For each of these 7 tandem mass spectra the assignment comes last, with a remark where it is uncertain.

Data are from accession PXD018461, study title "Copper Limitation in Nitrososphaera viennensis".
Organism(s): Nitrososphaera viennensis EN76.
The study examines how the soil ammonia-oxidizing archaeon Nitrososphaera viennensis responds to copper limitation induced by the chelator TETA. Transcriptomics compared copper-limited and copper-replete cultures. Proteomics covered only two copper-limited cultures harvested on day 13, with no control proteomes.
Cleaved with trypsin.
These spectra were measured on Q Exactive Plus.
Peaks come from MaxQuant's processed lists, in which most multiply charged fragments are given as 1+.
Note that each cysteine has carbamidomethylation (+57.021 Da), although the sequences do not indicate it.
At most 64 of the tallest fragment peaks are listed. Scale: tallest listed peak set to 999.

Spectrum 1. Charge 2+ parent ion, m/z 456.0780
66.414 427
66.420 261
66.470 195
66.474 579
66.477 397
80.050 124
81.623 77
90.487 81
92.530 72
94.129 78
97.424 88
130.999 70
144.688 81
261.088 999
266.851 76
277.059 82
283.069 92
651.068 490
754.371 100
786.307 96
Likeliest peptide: unassigned

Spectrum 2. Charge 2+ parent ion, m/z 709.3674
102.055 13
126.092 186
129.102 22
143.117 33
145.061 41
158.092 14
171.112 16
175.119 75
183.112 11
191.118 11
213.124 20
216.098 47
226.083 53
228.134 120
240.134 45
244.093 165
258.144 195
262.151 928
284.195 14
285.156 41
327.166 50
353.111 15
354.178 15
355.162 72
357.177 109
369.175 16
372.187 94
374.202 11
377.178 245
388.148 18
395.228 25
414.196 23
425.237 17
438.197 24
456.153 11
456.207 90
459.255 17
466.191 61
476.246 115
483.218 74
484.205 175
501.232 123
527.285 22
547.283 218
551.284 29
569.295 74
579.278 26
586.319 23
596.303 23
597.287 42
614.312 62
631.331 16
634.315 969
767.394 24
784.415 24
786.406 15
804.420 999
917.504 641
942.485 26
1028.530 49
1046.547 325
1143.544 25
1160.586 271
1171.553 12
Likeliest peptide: LNVERSRWDSR
Certainty: 30%
Annotation:
ion	m/z
y1	175.119
y2	262.151
y3	377.178
b2	228.134
y1-17	158.092
imm(E)	102.055

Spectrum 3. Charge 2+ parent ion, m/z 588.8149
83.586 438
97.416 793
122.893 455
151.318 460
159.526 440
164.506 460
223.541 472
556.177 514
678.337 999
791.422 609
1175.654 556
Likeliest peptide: GTNLLGSTQGTK
Certainty: 60%
Annotation:
ion	m/z
y7	678.337
y8	791.422

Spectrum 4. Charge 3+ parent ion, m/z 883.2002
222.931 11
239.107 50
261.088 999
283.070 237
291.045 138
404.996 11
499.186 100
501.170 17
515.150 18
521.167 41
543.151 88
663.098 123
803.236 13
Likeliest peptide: unidentified

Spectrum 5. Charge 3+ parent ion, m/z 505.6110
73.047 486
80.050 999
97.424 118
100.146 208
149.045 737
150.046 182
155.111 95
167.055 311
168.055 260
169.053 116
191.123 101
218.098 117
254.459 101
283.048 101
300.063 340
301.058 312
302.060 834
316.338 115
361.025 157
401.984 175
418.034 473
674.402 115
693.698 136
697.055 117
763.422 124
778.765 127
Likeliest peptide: [Gln->pyro-Glu]-QIVSHGHVSIGNRK
Certainty: 40%
Annotation:
ion	m/z
y6	674.402

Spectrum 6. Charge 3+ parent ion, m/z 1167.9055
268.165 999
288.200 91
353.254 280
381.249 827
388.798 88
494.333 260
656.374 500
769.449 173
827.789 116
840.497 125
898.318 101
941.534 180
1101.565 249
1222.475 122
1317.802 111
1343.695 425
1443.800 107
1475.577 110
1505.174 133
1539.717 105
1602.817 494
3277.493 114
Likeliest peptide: none found

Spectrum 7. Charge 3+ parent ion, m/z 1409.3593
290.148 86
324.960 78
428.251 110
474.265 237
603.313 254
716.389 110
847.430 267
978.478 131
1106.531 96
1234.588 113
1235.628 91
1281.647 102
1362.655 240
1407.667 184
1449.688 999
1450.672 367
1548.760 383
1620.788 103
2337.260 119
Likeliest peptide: FKITQMTDTGANVTLALSEDVELEAVSQQQMMIEAIDR
Certainty: 90%
Elemental formula: C179H297N47O64S3
Theoretical neutral mass: 4225.0593 Da
Share of listed intensity explained: 79%
Annotation:
ion	m/z
y2	290.148
y4	474.265
y5	603.313
y6	716.389
y7	847.430
y8	978.478
y9	1106.531
y10	1234.588
y11	1362.655
y12	1449.688
y13	1548.760
b13	1407.667
internal NVTL	428.251